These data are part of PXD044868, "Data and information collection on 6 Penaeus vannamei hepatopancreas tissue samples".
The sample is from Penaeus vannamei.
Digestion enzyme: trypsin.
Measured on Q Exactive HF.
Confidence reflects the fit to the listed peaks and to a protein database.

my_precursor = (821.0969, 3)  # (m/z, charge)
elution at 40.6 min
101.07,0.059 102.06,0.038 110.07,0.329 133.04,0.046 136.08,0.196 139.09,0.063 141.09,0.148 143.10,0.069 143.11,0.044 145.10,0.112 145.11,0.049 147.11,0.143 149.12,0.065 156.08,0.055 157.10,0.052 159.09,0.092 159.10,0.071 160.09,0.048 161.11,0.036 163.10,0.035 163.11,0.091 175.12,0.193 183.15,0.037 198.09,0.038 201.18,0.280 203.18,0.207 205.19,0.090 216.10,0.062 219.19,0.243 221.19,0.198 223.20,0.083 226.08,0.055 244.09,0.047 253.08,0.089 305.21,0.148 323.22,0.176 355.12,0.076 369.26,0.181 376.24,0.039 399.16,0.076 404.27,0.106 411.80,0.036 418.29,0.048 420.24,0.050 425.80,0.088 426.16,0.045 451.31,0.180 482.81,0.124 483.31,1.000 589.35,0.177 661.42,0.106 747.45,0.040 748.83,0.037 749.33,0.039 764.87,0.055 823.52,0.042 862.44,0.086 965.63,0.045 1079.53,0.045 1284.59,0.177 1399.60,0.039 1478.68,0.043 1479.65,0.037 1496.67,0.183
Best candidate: [+304.2054]-K[+304.2054]IDPN[+0.9840]GSYDTASWLER (very likely, 85%)
Formula: C95[13C]14H169N27[15N]2O35; Calculated mass: 2460.2746 Da; Error: -2.3 ppm; Matched intensity: 38%; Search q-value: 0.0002; Protein match: Glucosidase II subunit alpha (C7M84_001073, A0A3R7PRD0); Location: 848-863
Interpreted peaks: imm(E) (102.06), imm(Y) (136.08), imm(W) (159.09), y1 (175.12), b1^2+ (369.26), b2^2+ (425.80), b3^2+ (483.31), b5^2+ (589.35), y13^2+ (748.83), y13^2+ isotope (749.33), y7 (862.44), b3 (965.63), y11 (1284.59), y12 (1399.60), y13-18 (1478.68), y13-17 (1479.65), y13 (1496.67)